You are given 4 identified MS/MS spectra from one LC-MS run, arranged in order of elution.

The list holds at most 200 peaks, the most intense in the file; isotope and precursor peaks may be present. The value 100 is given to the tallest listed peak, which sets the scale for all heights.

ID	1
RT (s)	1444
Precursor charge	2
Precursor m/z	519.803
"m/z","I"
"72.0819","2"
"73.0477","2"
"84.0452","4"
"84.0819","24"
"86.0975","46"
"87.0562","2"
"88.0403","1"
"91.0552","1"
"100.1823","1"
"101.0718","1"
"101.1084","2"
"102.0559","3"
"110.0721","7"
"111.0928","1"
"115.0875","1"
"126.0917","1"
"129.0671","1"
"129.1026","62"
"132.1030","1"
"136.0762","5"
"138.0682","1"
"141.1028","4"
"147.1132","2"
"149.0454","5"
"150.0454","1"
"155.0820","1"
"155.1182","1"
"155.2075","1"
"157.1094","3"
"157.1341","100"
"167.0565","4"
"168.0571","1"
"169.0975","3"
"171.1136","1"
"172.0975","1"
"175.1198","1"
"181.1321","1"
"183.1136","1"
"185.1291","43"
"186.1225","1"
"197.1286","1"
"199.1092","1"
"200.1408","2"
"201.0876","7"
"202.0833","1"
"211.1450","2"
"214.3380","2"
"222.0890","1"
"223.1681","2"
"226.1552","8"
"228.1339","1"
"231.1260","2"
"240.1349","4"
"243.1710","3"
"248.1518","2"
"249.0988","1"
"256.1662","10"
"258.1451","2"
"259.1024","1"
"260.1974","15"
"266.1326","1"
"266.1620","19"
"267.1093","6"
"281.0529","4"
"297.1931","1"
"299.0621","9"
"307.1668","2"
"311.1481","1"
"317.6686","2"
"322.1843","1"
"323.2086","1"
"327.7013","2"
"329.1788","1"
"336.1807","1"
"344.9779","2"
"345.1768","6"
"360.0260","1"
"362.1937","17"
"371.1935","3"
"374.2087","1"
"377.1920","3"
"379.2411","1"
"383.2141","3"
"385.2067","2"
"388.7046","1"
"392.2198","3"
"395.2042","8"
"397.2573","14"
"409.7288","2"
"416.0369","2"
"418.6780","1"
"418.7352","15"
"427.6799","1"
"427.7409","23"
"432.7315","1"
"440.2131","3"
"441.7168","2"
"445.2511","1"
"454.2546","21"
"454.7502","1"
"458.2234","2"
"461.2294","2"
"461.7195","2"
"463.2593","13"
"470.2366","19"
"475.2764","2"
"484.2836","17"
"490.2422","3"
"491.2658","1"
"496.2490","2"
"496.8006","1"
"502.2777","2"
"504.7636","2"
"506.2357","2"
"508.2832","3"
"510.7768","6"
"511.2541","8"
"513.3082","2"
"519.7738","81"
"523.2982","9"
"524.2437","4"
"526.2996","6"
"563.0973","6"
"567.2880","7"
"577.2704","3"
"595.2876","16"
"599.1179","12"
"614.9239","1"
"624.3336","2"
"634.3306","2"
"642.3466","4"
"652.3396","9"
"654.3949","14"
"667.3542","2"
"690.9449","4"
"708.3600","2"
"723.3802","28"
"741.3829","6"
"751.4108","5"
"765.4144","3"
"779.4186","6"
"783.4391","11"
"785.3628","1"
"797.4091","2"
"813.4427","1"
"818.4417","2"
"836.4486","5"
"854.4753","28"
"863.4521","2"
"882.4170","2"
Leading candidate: ALAEKEHKL (prob. 99%)
Formula: C46H79N13O14
Cleavages seen: 8 of 8
What each peak is:
a2	157.13
imm(L/I)	86.10
b2	185.13
y7	854.48
imm(K-NH3)	84.08
y7 2+	427.74
b8 2+	454.25
internal HK	266.16
y8 2+	484.28
y2	260.20
y7-H2O 2+	418.74
y5	654.39
y3	397.26
y6	783.44
b3	256.17
internal KEHK	523.30
internal KEH	395.20
imm(H)	110.07
internal AE	201.09
internal EH	267.11
y4	526.30
internal EK-H2O	240.13
b6	642.35
internal EKEH	524.24
imm(E-H2O)	84.05
imm(E)	102.06
y6 2+	392.22
y6-H2O 2+	383.21
internal KEH-H2O	377.19
y2-NH3	243.17
internal AEKE	458.22
b6-H2O	624.33
b4	385.21
internal EK	258.15
y5 2+	327.70
y8-H2O 2+	475.28
b5-H2O 2+	248.15
b5	513.31
imm(K)	101.11
b8-H2O 2+	445.25
internal EH-H2O	249.10
y1	132.10

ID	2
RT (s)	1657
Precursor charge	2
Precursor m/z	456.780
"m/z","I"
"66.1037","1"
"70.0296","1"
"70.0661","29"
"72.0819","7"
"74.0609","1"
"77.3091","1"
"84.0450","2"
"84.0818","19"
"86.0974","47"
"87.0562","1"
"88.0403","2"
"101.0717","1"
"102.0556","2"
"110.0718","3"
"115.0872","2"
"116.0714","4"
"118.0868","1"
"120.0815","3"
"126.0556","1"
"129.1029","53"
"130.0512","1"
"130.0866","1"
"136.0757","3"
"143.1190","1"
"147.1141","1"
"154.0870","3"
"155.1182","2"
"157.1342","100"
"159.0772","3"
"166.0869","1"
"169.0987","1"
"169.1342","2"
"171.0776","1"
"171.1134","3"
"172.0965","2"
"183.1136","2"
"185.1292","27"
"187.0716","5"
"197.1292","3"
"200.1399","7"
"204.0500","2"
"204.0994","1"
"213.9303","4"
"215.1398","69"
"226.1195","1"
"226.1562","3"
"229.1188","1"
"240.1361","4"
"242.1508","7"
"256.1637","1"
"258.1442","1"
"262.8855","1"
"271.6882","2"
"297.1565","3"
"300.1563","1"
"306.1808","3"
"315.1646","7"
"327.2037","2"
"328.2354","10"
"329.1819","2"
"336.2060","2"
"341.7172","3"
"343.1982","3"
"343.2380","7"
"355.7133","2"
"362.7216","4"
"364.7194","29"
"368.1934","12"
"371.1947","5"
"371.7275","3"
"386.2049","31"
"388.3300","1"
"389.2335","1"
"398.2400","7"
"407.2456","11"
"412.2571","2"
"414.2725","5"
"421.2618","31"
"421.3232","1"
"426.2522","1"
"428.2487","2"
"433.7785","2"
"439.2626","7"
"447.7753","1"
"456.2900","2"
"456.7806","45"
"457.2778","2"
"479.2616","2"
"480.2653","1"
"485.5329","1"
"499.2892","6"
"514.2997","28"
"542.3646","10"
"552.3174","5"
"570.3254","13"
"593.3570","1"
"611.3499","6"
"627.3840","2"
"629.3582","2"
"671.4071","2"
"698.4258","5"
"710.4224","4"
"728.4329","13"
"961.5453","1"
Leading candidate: ALGEKAKPV (prob. 99%)
Formula: C41H73N11O12
Cleavages seen: 8 of 8
What each peak is:
a2	157.13
y2	215.14
imm(L/I)	86.10
precursor 2+	456.78
internal GEKA	386.20
y8 2+	421.26
imm(P)	70.07
y7 2+	364.72
b2	185.13
imm(K-NH3)	84.08
b6	570.33
y7	728.43
internal KAK	328.24
y5	542.36
imm(V)	72.08
b3	242.15
b8 2+	398.24
y3	343.24
internal KA	200.14
b5	499.29
internal GE	187.07
y4	414.27
b7	698.43
b6-H2O	552.32
b4	371.19
internal EK-H2O	240.14
y7-H2O	710.42
internal KP	226.16
a4	343.20
y2-H2O	197.13
internal LG	171.11
internal GE-CO	159.08
y5 2+	271.69
imm(E)	102.06
y8-H2O 2+	412.26
y6 2+	336.21
y7-H2O 2+	355.71
y6-H2O 2+	327.20
internal LGEK	428.25
y6	671.41
internal EKA	329.18
internal EKAK	457.28
imm(E-H2O)	84.05
internal EK	258.14
precursor-H2O 2+	447.78
y1	118.09
b8-H2O 2+	389.23
internal LG-CO	143.12
internal LGE	300.16

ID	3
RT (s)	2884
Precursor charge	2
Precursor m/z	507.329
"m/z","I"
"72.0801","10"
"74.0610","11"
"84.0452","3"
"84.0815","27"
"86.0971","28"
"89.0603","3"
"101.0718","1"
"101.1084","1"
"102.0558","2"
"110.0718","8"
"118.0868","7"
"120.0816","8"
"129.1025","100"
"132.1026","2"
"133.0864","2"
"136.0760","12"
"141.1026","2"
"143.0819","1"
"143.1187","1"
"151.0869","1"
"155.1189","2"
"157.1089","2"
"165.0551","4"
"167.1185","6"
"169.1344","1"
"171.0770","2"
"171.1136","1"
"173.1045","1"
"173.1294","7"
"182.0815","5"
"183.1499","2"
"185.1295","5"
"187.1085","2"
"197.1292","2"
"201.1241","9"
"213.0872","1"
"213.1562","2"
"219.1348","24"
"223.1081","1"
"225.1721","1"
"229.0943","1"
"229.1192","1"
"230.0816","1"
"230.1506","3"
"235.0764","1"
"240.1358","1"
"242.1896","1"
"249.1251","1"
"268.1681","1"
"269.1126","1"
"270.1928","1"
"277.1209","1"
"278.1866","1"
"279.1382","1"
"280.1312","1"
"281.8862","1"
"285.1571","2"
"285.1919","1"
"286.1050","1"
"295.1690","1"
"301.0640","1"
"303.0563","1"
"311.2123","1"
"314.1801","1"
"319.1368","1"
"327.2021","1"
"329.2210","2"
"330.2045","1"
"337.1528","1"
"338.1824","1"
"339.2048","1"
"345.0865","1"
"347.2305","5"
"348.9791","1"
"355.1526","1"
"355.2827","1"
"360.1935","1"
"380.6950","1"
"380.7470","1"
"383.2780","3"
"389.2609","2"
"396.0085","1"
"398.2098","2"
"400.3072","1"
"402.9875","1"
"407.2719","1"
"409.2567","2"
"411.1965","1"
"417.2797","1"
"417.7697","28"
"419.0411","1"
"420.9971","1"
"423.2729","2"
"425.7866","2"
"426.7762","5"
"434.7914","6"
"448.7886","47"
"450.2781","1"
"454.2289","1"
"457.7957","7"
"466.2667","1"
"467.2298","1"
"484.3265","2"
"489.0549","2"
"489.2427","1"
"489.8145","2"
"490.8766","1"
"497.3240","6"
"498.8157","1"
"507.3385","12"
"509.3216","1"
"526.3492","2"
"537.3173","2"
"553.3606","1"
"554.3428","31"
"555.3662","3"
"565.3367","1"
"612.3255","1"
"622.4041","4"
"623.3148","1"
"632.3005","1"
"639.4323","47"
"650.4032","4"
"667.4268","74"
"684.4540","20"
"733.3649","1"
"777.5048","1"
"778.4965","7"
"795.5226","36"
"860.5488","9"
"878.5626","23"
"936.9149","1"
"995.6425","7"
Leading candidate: RIINGLKTV (prob. 99%)
Formula: C45H84N14O12
Cleavages seen: 7 of 8
What each peak is:
b6	667.43
b8 2+	448.79
a6	639.43
b7	795.52
b5	554.34
imm(L/I)	86.10
imm(K-NH3)	84.08
y2	219.13
b8-H2O	878.56
imm(T)	74.06
imm(V)	72.08
y2-H2O	201.12
b7-NH3	778.50
y1	118.09
b4	497.32
y3	347.23
b6-NH3	650.40
b3	383.28
internal KT	230.15
a5	526.35
b7-H2O 2+	389.26
b5-NH3	537.32
y3-H2O	329.22
internal ING	285.16
b2	270.19
a3	355.28
imm(K)	101.11
internal LK	242.19
precursor-NH3 2+	498.82
internal GL	171.11
y3-NH3	330.20
internal GL-CO	143.12
b7-H2O	777.50

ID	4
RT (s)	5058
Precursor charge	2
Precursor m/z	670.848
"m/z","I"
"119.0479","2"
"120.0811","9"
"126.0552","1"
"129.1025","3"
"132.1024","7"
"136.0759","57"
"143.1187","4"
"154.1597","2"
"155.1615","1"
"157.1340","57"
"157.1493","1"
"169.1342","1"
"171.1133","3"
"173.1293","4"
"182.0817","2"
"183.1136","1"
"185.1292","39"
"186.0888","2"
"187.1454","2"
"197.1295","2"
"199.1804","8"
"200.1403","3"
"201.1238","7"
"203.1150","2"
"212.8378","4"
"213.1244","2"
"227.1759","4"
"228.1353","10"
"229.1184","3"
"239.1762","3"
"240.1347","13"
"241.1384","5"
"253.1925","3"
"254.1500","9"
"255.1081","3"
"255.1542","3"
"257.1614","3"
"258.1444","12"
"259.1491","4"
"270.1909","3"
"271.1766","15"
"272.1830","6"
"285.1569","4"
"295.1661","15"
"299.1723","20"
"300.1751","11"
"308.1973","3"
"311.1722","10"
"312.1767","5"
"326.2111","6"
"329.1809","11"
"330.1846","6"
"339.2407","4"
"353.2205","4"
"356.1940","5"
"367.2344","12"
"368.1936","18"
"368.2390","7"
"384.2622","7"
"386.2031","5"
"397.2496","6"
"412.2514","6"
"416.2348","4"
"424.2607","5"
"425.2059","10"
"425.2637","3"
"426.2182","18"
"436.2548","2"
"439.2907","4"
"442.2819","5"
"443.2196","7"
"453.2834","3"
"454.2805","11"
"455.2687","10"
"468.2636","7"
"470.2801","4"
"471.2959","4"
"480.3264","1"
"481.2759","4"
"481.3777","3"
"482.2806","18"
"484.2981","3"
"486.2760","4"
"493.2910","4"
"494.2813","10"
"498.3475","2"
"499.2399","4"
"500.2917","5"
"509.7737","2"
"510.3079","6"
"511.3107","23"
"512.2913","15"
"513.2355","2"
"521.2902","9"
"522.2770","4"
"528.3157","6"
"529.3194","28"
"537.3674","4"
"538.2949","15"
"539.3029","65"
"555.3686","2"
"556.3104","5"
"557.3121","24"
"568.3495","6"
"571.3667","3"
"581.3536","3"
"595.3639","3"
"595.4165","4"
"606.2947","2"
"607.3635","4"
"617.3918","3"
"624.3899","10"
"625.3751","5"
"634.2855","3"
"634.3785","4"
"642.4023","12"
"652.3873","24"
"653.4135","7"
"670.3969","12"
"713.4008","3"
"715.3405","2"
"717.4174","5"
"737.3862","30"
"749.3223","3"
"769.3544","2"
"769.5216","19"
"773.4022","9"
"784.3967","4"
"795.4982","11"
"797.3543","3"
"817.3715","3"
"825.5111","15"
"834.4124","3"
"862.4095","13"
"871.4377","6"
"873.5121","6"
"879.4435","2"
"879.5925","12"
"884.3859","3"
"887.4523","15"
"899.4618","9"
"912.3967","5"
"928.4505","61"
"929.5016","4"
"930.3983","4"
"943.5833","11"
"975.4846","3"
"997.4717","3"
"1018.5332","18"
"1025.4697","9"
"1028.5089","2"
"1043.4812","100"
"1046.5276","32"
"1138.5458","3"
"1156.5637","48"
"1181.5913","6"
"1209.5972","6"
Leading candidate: ALIDGSREGFYL (prob. 99%)
Formula: C61H93N15O19
Cleavages seen: 9 of 11
What each peak is:
y9	1043.48
y8	928.45
a2	157.13
imm(Y)	136.08
y10	1156.56
b2	185.13
b10	1046.53
a10	1018.53
y2	295.17
y9-H2O	1025.47
b9	899.46
imm(F)	120.08
y1	132.10
y7	871.44
a11	1181.59
b11	1209.60
y6	784.40
y10-H2O	1138.55
b7	713.40
b10-H2O	1028.51
y9-H2O 2+	513.24

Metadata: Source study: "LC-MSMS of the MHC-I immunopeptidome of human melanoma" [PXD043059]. The origin of the sample is Homo sapiens. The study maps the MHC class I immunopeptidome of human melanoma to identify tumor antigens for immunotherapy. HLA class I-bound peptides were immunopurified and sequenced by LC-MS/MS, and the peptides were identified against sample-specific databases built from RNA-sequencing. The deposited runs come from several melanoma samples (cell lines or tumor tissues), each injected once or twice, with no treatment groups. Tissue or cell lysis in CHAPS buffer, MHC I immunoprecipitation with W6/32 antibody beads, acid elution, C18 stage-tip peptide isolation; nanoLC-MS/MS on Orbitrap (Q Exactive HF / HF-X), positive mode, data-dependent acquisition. Conditions of this sample: extract: MHC class I immunoprecipitated peptides. Which protease was used? None; the peptides were measured undigested.